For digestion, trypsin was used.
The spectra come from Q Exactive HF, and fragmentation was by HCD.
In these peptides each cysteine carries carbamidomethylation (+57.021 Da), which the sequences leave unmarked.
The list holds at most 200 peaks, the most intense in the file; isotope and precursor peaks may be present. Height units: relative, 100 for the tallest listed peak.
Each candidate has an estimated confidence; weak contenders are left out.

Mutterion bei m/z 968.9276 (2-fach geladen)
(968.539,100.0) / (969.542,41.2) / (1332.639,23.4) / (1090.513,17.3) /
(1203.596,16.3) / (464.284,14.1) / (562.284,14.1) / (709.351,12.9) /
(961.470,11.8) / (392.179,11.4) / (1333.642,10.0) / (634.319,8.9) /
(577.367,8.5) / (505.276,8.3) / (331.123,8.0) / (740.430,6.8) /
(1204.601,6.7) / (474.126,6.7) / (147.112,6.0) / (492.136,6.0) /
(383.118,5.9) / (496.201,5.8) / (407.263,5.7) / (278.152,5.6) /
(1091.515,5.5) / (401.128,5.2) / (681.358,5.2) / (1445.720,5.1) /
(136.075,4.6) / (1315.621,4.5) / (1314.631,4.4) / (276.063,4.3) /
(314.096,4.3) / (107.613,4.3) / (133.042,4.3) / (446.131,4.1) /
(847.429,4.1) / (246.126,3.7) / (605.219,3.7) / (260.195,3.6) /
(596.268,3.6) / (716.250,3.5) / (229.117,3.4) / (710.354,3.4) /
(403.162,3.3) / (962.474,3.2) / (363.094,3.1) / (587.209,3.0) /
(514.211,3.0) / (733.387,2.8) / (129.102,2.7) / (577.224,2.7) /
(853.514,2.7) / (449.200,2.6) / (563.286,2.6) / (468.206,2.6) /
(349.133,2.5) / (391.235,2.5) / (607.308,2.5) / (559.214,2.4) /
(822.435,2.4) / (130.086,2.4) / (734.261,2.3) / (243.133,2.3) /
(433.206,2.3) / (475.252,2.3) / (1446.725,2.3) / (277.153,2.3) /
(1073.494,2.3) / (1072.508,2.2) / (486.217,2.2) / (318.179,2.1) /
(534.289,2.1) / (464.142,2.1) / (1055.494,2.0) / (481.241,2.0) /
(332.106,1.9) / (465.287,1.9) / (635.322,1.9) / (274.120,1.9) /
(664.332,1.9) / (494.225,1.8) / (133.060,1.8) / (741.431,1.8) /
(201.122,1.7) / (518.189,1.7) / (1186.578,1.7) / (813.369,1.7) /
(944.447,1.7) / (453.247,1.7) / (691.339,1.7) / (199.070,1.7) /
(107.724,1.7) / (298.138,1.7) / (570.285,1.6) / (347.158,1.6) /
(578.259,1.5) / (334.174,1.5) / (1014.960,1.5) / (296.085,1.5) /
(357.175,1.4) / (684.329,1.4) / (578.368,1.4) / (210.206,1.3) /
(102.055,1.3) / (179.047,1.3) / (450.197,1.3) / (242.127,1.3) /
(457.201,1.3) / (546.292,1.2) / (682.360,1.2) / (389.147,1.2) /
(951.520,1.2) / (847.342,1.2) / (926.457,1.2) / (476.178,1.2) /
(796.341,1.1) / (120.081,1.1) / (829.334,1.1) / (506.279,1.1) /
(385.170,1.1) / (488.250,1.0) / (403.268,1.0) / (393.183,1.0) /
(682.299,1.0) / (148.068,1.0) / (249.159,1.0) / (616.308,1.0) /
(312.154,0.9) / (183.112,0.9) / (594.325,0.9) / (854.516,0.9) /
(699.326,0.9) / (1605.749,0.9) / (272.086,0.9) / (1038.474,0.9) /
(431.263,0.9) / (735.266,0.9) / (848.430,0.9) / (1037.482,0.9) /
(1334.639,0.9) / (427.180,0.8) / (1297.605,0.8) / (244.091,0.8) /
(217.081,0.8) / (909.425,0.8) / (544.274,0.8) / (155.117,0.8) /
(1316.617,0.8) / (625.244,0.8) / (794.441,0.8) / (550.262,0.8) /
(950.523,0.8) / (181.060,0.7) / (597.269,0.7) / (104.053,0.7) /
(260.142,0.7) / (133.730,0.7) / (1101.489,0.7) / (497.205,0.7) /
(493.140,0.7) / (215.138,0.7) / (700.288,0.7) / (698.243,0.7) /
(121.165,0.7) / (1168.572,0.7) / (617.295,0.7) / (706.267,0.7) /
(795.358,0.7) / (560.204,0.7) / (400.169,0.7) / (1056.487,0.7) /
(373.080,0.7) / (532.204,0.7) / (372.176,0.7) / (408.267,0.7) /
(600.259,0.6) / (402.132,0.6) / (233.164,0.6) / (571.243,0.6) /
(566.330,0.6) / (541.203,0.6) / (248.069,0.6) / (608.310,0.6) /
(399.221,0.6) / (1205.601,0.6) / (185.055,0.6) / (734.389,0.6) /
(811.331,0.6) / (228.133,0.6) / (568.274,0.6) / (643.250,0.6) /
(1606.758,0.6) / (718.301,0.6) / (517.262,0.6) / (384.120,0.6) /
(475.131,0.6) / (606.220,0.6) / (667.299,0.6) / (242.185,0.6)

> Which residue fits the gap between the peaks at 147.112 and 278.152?
Subtraction gives 131.040, which matches the residue mass of methionine (M) (131.040).

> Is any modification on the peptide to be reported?
None to report.

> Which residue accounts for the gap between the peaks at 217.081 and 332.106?
The peaks are 115.025 apart, matching aspartate (D) with residue mass 115.027.

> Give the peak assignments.
102.055 a1, 104.053 immonium M, 129.102 y1-H2O, 130.086 y1-NH3, 133.042 immonium C(cam), 147.112 y1, 199.070 b2-H2O, 201.122 internal-VE-CO, 215.138 internal-IE-CO, 217.081 b2, 228.133 internal-NL, 229.117 internal-VE, 243.133 internal-IE, 244.091 internal-EN, 246.126 internal-CI-CO, 248.069 internal-DC-CO, 260.142 y2-H2O, 274.120 internal-CI, 276.063 internal-DC, 278.152 y2, 314.096 b3-H2O, 332.106 b3, 357.175 internal-LEN, 363.094 internal-SDC, 372.176 internal-ELE, 389.147 internal-DCI, 391.235 y3, 403.162 internal-CIE, 457.201 internal-ENNV, 464.142 a4, 474.126 b4-H2O, 475.131 b4-H2O+i, 476.178 internal-SDCI, 481.241 y8^2, 486.217 internal-ELEN, 488.250 y4-NH3, 492.136 b4, 493.140 b4+i, 505.276 y4, 506.279 y4+i, 518.189 internal-DCIE, 577.224 a5, 587.209 b5-H2O, 605.219 b5, 606.220 b5+i, 616.308 y5-H2O, 617.295 y5-NH3, 634.319 y5, 635.322 y5+i, 706.267 a6, 716.250 b6-H2O, 733.387 y6, 734.261 b6, 734.389 y6+i, 735.266 b6+i, 829.334 b7-H2O, 847.342 b7, 847.429 y7, 848.430 y7+i, 944.447 y8-NH3, 961.470 y8, 962.474 y8+i, 1072.508 y9-H2O, 1073.494 y9-NH3, 1090.513 y9, 1091.515 y9+i, 1186.578 y10-NH3, 1203.596 y10, 1204.601 y10+i, 1205.601 y10+2i, 1314.631 y11-H2O, 1315.621 y11-NH3, 1316.617 y11-NH3+i, 1332.639 y11, 1333.642 y11+i, 1334.639 y11+2i, 1445.720 y12, 1446.725 y12+i, 1605.749 y13, 1606.758 y13+i

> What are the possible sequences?
ESDCIELENNVENLMK (0.99)

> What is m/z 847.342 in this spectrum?
The peak at m/z 847.342 is assigned to b7, which represents the first 7 residues (ESDCIEL), charge 1+.

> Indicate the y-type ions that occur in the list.
y1, y2, y3, y4, y5, y6, y7, y8, y9, y10, y11, y12 and y13.

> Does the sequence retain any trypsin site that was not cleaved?
No.

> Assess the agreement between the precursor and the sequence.
Theory gives m/z 968.9350; the error is then -7.6 ppm.